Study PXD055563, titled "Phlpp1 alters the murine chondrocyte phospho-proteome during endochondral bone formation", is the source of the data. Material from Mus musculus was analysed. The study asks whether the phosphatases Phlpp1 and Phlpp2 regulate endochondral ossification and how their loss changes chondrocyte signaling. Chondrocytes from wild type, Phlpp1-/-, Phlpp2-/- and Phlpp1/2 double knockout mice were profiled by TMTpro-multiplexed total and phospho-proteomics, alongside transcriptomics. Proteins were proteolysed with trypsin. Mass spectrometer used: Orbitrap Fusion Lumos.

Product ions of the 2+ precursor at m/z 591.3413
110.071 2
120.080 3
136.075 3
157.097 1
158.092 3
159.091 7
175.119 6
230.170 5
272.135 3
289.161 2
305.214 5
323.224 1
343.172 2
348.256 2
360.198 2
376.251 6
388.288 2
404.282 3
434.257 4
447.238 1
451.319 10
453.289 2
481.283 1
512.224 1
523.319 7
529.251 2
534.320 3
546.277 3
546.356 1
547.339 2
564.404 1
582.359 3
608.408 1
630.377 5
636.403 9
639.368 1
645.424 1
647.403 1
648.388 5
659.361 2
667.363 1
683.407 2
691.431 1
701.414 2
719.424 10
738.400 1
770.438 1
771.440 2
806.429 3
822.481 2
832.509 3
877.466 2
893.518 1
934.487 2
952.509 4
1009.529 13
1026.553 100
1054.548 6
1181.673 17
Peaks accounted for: 175.119 is y1 +R, 289.161 is y3 +GG, 360.198 is y4 +A, 546.277 is y5 +W, 659.361 is y6 +L, 806.429 is y7 +F, 376.251 is b1 +(+304.21)-A, 523.319 is b2 +F, 636.403 is b3 +L, 822.481 is b4 +W, 893.518 is b5 +A, 158.092 is y1-17, 272.135 is y3-17, 343.172 is y4-17, 529.251 is y5-17, 348.256 is a1, 608.408 is a3, 1181.673 is p, 447.238 is internal-FLW, 120.080 is Imm-F, 159.091 is Imm-W, 305.214 is intact tag
Candidates: {"(+304.21)-AFLWAGGR": 0.99}
Formula: C50[13C]7H85N13[15N]2O12
Precursor mass error: +0.2 ppm
Backbone bonds with an ion: 6 of 7
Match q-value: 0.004
Protein: Heterogeneous nuclear ribonucleoprotein U (Hnrnpu, Q8VEK3)
Position in protein: 293-300
Organism: Mus musculus
Measured neutral mass: 1180.668 Da
Peptide ends: one end was not made by the enzyme
Residues the ladder does not order: none